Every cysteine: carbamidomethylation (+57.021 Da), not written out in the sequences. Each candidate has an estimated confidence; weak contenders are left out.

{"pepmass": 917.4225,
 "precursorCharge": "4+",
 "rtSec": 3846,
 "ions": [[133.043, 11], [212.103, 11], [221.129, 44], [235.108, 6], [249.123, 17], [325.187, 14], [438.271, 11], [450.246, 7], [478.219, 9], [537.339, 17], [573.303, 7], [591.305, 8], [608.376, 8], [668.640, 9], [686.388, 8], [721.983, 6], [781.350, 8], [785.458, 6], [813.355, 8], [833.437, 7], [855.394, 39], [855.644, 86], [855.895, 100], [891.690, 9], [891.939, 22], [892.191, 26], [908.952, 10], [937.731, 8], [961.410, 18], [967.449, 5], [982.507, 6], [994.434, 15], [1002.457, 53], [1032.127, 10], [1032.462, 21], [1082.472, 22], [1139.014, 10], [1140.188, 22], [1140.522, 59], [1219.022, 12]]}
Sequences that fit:
#1 TFPNLLVACDVCLCPYTSHGHCGLLSEN[Deamidated]GAFR, high
Modifications: deamidation on N28
Monoisotopic mass: 3665.6524 Da
Explained intensity: 85%
Bonds covered: 11 of 31
From protein: Delta-aminolevulinic acid dehydratase (ALAD, P13716)
Protein positions: 111-142
Species: Homo sapiens
Order taken from the database: T1-F2, P3-L5, C9-V11, P15-L25, S26-N28, G29-R32
Ions assigned:
450.25 y4
781.35 y7
1002.46 y18^2
668.64 y18^3
1082.47 y19^2
721.98 y19^3
1139.01 y20^2
1219.02 y21^2
937.73 y24^3
961.41 y25^3
994.43 y26^3
1032.13 y27^3
1140.19 y30^3
855.39 y30^4
249.12 b2
573.30 b5
686.39 b6
785.46 b7
813.36 y15-17^2
221.13 a2
325.19 internal-PNL
438.27 internal-PNLL
537.34 internal-PNLLV
608.38 internal-PNLLVA
133.04 imm C(cam)
855.64 y30^4 iso1
855.90 y30^4 iso2
1032.46 y27^3 iso1
1140.52 y30^3 iso1

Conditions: organism=Homo sapiens. Recorded for this sample: clinical group: histologically normal; time: adult; material: adrenal gland; extract: SDS-PAGE gel protein fractionation; method: gel fractionation, LTQ Orbitrap Velos; fraction: 11. Digest: trypsin. The spectra were recorded with HCD fragmentation.